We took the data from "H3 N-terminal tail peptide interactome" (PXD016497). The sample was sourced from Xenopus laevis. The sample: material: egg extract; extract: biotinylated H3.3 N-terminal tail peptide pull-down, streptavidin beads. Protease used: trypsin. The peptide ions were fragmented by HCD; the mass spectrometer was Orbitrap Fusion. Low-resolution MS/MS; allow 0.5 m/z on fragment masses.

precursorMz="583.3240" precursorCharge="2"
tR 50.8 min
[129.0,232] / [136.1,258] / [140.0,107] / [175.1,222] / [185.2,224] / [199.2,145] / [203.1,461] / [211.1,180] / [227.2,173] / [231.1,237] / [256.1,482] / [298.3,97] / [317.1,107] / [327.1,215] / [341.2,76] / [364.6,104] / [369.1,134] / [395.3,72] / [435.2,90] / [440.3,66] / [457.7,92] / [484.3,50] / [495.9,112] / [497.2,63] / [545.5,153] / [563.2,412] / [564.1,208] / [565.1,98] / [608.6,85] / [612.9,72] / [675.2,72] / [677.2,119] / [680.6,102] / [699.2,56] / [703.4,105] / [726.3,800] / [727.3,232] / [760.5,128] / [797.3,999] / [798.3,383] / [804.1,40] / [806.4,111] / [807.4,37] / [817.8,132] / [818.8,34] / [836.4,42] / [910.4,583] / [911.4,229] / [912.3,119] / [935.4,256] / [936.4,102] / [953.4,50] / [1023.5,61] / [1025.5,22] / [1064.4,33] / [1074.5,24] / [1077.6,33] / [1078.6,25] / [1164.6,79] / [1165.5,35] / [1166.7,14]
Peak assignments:
- 175.1: y1 +R
- 563.2: y5
- 726.3: y6 +Y
- 797.3: y7 +A
- 910.4: y8 +L
- 1023.5: y9 +I
- 369.1: b4
- 440.3: b5 +A
- 1077.6: y10-NH3
- 341.2: a4
- 256.1: b3 or y2-H2O
- 136.1: Y immonium
- 727.3: y6 isotope
- 798.3: y7 isotope
- 911.4: y8 isotope
- 1078.6: y10-NH3 isotope
Likeliest peptide: AAILAYGTMVR, 0.99
Modifications: none
Formula: C52H88N14O14S
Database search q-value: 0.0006
Stretches of unproven order: G7-V10